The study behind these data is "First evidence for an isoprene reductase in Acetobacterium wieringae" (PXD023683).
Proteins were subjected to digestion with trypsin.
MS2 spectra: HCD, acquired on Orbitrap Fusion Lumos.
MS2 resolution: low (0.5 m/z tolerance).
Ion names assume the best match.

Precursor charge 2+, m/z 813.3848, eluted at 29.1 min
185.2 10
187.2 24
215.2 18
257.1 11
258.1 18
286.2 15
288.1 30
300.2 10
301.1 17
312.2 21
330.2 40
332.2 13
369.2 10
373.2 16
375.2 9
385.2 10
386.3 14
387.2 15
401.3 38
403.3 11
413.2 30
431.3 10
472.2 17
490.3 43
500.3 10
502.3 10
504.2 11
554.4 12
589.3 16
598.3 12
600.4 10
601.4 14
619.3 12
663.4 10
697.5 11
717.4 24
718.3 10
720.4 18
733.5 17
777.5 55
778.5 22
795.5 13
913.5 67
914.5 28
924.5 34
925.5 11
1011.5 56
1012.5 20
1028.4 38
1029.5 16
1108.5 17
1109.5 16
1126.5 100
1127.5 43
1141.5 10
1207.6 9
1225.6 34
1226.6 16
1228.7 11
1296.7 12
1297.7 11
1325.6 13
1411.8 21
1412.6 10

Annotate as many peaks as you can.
{"y10": 1126.5, "y9": 1011.5, "y7": 777.5, "y10 isotope": 1127.5, "y4": 490.3, "b3": 330.2, "b4": 401.3, "y8": 924.5, "y11": 1225.6, "a2": 187.2, "y7 isotope": 778.5, "y13": 1411.8, "b3-H2O": 312.2, "y9 isotope": 1012.5, "y6": 720.4, "b2": 215.2, "a5 or y4-H2O": 472.2, "y10-H2O or a11": 1108.5, "y11 isotope": 1226.6, "a4": 373.2, "y3-NH3": 386.3, "y5-H2O": 601.4, "y12": 1296.7, "y5": 619.3, "y3": 403.3, "y2-H2O": 257.1, "y12 isotope": 1297.7, "y8 isotope": 925.5, "y3-H2O": 385.2, "b5": 500.3, "y13 isotope": 1412.6, "y11-H2O": 1207.6}

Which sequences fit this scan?
* LTDAVDSFGTESQQK 99%

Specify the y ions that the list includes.
y3, y4, y5, y6, y7, y8, y9, y10, y11, y12 and y13.

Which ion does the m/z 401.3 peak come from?
The peak at m/z 401.3 belongs to b4, i.e. the first 4 residues (LTDA), charge 1+.

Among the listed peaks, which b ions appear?
b2, b3, b4 and b5.

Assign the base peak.
m/z 1126.5 = y10; the last 10 residues (DSFGTESQQK), charge 1+.